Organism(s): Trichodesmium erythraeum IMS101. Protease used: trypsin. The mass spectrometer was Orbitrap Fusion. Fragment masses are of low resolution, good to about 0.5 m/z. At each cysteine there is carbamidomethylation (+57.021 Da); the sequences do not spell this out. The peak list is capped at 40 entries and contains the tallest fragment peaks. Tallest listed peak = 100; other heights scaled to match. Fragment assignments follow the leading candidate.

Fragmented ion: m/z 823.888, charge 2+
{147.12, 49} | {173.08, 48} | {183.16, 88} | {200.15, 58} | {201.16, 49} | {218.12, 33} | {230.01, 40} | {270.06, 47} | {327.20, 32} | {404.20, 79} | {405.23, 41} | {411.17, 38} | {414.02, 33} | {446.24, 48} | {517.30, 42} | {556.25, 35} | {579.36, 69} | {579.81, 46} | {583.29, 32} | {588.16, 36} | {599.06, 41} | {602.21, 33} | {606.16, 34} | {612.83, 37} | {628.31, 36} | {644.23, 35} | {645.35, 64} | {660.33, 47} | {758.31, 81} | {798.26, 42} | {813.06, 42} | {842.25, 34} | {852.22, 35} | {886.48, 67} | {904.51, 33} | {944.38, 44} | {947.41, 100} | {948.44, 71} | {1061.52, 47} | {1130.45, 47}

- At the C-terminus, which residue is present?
  Lysine (K).

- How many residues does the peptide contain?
  The peptide has 14 residues.

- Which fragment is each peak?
  147.12 -> y1+ +K | 218.12 -> y2+ +A | 404.20 -> y3+ +W | 517.30 -> y4+ +I | 645.35 -> y5+ +Q | 758.31 -> y6+ +L | 886.48 -> y7+ +Q | 200.15 -> y2-H2O+ | 173.08 -> a2+ | 1130.45 -> b10+ or y9+

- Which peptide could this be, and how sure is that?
  #1 AENDSDEQLQIWAK (99%)